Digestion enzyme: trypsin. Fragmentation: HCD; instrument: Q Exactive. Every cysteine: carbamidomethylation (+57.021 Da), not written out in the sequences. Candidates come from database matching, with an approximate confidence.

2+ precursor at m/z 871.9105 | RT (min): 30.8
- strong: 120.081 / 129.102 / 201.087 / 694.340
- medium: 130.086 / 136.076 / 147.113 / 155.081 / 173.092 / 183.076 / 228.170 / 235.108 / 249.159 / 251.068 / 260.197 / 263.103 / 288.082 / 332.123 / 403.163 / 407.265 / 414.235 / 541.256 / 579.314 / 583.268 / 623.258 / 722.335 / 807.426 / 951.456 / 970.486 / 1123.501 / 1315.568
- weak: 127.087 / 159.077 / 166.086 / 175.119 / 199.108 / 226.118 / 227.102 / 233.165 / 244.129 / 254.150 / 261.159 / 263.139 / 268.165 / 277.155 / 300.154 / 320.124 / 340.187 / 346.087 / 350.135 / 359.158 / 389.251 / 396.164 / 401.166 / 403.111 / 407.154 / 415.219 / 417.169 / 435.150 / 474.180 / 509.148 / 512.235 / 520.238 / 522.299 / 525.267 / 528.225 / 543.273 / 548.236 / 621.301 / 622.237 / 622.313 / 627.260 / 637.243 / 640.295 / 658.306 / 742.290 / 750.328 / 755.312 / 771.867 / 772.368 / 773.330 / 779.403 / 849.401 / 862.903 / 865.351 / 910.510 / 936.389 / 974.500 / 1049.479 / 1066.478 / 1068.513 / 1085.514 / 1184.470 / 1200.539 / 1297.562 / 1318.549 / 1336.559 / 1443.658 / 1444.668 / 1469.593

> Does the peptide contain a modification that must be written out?
Yes, namely deamidation on N10.

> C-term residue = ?
K = lysine.

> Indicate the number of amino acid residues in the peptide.
The peptide has 15 residues.

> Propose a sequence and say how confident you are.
{"EAVKDDDYLN(deam)GDFIK": 0.99}

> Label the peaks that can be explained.
- Imm-F, 120.081
- y1-H2O, 129.102
- y1-NH3, 130.086
- Imm-Y, 136.076
- y1, 147.113
- a2, 173.092
- b2-H2O, 183.076
- b2, 201.087
- int(VK), 228.170
- int(FI-CO), 233.165
- int(DF-CO), 235.108
- int(KD), 244.129
- int(YL-CO), 249.159
- y2, 260.197
- int(FI), 261.159
- int(DF), 263.103
- int(YL), 277.155
- int(N(deam)GD), 288.082
- b3, 300.154
- int(GDF), 320.124
- int(DDD), 346.087
- int(KDD), 359.158
- int(LN(deam)GD), 401.166
- y3, 407.265
- int(AVKD), 414.235
- int(N(deam)GDF), 435.150
- int(KDDD), 474.180
- int(DDDY), 509.148
- b5-H2O, 525.267
- b5, 543.273
- y5, 579.314
- b6-H2O, 640.295
- b6, 658.306
- y6, 694.340
- y12 2+, 722.335
- y13 2+, 771.867
- y13 2+ iso1, 772.368
- b7, 773.330
- y7, 807.426
- precursor-H2O 2+, 862.903
- b8, 936.389
- y8, 970.486
- b9, 1049.479
- y9, 1085.514
- y10, 1200.539
- y11-H2O, 1297.562
- y11, 1315.568
- b12-H2O, 1318.549
- b12, 1336.559
- y12, 1443.658
- y12 iso1, 1444.668

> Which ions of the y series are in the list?
y1, y2, y3, y5, y6, y7, y8, y9, y10, y11, y12 and y13.

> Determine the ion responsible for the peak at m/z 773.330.
Peak at m/z 773.330, assigned b7: the first 7 residues (EAVKDDD), charge 1+.

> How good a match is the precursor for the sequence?
Calculated m/z 871.9096 implies an error of +1.0 ppm.

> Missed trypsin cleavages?
1: after K4.